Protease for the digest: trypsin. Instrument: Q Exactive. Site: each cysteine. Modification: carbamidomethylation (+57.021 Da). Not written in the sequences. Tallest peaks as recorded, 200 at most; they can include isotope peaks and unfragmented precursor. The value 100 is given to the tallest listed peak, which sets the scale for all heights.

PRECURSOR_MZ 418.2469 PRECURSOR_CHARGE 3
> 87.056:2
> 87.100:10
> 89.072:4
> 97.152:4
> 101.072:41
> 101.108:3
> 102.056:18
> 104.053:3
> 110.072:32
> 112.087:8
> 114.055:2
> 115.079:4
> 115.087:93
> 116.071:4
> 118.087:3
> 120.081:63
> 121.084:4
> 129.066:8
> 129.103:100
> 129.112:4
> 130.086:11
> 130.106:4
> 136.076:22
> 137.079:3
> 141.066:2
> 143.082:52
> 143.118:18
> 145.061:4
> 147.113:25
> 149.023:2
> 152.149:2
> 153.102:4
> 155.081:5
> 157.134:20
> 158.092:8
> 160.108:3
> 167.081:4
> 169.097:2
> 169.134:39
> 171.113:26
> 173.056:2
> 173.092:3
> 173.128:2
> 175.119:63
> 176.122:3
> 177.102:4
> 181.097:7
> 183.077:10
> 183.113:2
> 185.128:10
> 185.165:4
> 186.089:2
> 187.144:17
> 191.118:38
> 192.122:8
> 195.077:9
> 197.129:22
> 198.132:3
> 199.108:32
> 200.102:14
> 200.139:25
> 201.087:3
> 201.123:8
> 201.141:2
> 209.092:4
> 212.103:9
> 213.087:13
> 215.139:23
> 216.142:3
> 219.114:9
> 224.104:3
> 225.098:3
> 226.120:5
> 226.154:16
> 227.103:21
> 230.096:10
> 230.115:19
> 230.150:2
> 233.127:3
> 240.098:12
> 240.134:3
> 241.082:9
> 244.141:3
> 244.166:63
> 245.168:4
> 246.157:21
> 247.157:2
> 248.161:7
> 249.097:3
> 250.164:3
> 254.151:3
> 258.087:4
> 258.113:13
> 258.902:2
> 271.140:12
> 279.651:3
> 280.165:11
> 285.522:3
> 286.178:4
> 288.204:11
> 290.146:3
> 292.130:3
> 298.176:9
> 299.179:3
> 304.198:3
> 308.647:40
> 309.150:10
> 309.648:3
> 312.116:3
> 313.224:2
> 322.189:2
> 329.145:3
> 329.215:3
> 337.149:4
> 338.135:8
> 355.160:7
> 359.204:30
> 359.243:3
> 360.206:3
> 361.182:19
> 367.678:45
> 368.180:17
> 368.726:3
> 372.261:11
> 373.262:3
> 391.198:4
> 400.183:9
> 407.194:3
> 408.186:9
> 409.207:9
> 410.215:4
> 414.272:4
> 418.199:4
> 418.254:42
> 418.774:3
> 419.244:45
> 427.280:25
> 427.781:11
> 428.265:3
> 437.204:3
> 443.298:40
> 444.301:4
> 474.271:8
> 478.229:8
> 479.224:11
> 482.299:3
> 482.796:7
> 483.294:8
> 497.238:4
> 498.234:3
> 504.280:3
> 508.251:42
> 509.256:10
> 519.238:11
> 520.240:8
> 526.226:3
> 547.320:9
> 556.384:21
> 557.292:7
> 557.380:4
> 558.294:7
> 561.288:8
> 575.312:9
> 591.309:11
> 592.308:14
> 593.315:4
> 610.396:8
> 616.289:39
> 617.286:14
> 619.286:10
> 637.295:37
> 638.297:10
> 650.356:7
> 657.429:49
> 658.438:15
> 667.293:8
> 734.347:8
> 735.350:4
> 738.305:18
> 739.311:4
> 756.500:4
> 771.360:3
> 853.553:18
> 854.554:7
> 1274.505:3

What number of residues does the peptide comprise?
12 amino acid residues.

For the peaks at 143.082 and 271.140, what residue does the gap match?
Gap 128.058: glutamine (Q), residue mass 128.059.

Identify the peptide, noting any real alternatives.
AAQEPVTLAKPK
Chance of being right: 0.99

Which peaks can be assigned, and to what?
m/z 101.072: Q immonium
m/z 101.108: K immonium
m/z 102.056: E immonium
m/z 115.087: a2
m/z 129.103: y1-H2O
m/z 130.086: y1-NH3
m/z 130.106: y1-H2O isotope
m/z 143.082: b2
m/z 147.113: y1
m/z 226.154: y2-H2O
m/z 244.166: y2
m/z 245.168: y2 isotope
m/z 271.140: b3
m/z 280.165: PVT-H2O internal
m/z 286.178: TLA internal
m/z 298.176: PVT internal
m/z 299.179: PVT internal isotope
m/z 313.224: LAK internal
m/z 329.145: AQE internal
m/z 329.215: y6++
m/z 337.149: QEP-H2O internal
m/z 355.160: QEP internal
m/z 372.261: y3
m/z 373.262: y3 isotope
m/z 400.183: b4
m/z 414.272: TLAK internal
m/z 427.280: y8++
m/z 427.781: y8++ isotope
m/z 443.298: y4
m/z 444.301: y4 isotope
m/z 479.224: b5-H2O
m/z 482.299: PVTLA internal
m/z 482.796: y9-H2O++
m/z 483.294: y9-H2O++ isotope
m/z 497.238: b5
m/z 547.320: y10-NH3++
m/z 556.384: y5
m/z 610.396: PVTLAK internal
m/z 657.429: y6
m/z 658.438: y6 isotope
m/z 756.500: y7
m/z 853.553: y8
m/z 854.554: y8 isotope

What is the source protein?
Poly(R)-hydroxyalkanoic acid synthase, class I (Pden_0958, A1B0M5), residues 63 to 74.